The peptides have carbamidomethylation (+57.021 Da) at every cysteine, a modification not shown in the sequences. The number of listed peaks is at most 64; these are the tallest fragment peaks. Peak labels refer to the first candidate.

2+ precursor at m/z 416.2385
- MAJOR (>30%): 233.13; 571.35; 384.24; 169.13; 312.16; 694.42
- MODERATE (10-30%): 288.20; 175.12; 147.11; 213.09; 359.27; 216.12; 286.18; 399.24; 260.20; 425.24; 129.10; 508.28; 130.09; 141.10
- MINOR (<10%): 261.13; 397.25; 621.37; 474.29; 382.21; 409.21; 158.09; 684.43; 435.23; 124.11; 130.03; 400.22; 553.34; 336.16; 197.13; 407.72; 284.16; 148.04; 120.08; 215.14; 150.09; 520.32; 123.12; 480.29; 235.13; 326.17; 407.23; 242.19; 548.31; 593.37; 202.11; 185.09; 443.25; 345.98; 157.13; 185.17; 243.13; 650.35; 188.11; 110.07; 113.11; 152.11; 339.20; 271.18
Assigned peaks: 129.10 [y1-H2O], 130.09 [y1-NH3], 147.11 [y1], 185.09 [internal PD-CO], 197.13 [b2-CH4SO], 213.09 [internal PD], 233.13 [a2], 242.19 [y2-H2O], 260.20 [y2], 261.13 [b2], 286.18 [y5++], 312.16 [internal PDV], 326.17 [internal LPD], 359.27 [y3], 384.24 [precursor-CH4SO++], 407.23 [precursor-H2O++], 407.72 [precursor-NH3++], 409.21 [b4-CH4SO], 425.24 [internal LPDV], 474.29 [y4], 508.28 [b5-CH4SO], 553.34 [y5-H2O], 571.35 [y5], 621.37 [b6-CH4SO], 684.43 [y6]
Hits:
#1 M(+15.99)LPDVLK 99%
PTMs: oxidation on M1 | Calculated monoisotopic mass: 830.4572 Da | Precursor mass error: +6.3 ppm | Matched intensity: 65% | Protein match: Caspase activity and apoptosis inhibitor 1 (CAAP1, Q9H8G2) | Location: 162-168 | Protein's organism: Homo sapiens | Precursor neutral mass: 830.462 Da | Order not fixed by the main ion series: none

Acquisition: Sample from Homo sapiens. The peptides result from digestion with trypsin. The fragments were produced by HCD.